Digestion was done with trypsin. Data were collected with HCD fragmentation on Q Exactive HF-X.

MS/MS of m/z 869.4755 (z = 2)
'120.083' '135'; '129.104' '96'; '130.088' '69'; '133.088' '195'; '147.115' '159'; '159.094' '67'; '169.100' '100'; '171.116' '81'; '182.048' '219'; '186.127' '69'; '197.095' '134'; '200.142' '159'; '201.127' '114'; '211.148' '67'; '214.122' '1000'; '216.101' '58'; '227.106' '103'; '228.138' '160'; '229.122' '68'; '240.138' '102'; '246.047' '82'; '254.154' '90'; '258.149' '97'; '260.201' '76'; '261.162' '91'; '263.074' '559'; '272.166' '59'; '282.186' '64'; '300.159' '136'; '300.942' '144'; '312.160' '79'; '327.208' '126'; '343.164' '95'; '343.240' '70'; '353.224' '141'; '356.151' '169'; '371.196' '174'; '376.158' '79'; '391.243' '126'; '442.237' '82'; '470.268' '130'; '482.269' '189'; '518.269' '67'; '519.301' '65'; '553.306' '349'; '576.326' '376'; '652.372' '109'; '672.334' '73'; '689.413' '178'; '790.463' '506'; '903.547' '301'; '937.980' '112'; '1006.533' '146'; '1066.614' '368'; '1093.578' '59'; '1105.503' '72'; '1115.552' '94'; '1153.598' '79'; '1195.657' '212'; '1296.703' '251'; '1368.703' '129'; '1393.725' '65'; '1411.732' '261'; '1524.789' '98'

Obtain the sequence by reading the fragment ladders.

With a charge of 2+, the precursor at m/z 869.4755 amounts to 1736.936 Da as a neutral molecule.

y series, read from the C-terminus, beginning at water plus a proton (19.018):
y1 147.115: +128.097 = K
y2 260.201: +113.086 = L/I
y3 391.243: +131.042 = M
y4 519.301: +128.058 = Q
y5 576.326: +57.025 = G
y6 689.413: +113.087 = L/I
y7 790.463: +101.050 = T
y8 903.547: +113.084 = L/I
y9 1066.614: +163.067 = Y
y10 1195.657: +129.043 = E
y11 1296.703: +101.046 = T
y12 1411.732: +115.029 = a mass that would fit D
Last y ion to MH+: 326.21 = a gap, not read here

Starting from a proton (1.007), the b series reads from the N-terminus:
b2 214.122: +213.115 = possibly G + R, or N + V (order not shown)
b3 327.208: +113.086 = L/I
b4 442.237: +115.029 = a mass that would fit D
b6 672.334: +230.097 = possibly E + T, or M + V (order not shown)

Partial sequence: [gap 213.115]L[gap 115.029]TEYLTLGQMLK. L is written for L/I.

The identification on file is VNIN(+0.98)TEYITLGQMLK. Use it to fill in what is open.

213.115: VN, 213.111 by calculation
115.029: N(+0.98), 115.027 by calculation
The peptide's calculated mass is 1736.902 Da.

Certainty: 99%
Peaks accounted for:
ion	m/z
y1-H2O	129.10
y1-NH3	130.09
y1	147.12
int. LG	171.12
a2	186.13
b2-NH3	197.10
int. NI-CO	200.14
int. IN(+0.98)-CO	201.13
b2	214.12
int. NI	228.14
int. IN(+0.98)	229.12
int. TLG-H2O	254.15
y2	260.20
int. TLG	272.17
b3	327.21
int. NIN(+0.98)	343.16
y3	391.24
b4	442.24
y4	519.30
y5	576.33
b6	672.33
y6	689.41
y7	790.46
y8	903.55
y9	1066.61
y10	1195.66
y11	1296.70
y12-H2O	1393.73
y12	1411.73